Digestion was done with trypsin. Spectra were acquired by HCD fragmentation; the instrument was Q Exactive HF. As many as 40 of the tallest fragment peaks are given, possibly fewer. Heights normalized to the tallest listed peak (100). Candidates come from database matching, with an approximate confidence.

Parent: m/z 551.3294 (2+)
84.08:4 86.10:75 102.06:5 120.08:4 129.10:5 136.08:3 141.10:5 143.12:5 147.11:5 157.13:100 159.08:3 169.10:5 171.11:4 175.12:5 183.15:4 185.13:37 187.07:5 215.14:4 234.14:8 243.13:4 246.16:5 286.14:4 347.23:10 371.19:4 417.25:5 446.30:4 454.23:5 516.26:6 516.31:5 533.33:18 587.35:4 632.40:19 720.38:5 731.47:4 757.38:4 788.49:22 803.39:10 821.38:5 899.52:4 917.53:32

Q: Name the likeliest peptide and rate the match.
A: AIEGVVSVLSK, very high, 99%

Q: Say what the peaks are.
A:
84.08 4 K-NH3 immonium
86.10 75 L/I immonium
102.06 5 E immonium
120.08 4 ?
129.10 5 y_1-H2O
136.08 3 ?
141.10 5 ?
143.12 5 ?
147.11 5 y_1
157.13 100 a_2
159.08 3 int(EG-CO)
169.10 5 ?
171.11 4 ?
175.12 5 ?
183.15 4 ?
185.13 37 b_2
187.07 5 int(EG)
215.14 4 int(IE-CO)
234.14 8 y_2
243.13 4 int(IE)
246.16 5 ?
286.14 4 int(EGV)
347.23 10 y_3
371.19 4 b_4
417.25 5 ?
446.30 4 y_4
454.23 5 ?
516.26 6 ?
516.31 5 ?
533.33 18 y_5
587.35 4 ?
632.40 19 y_6
720.38 5 ?
731.47 4 y_7
757.38 4 ?
788.49 22 y_8
803.39 10 ?
821.38 5 ?
899.52 4 y_9-H2O
917.53 32 y_9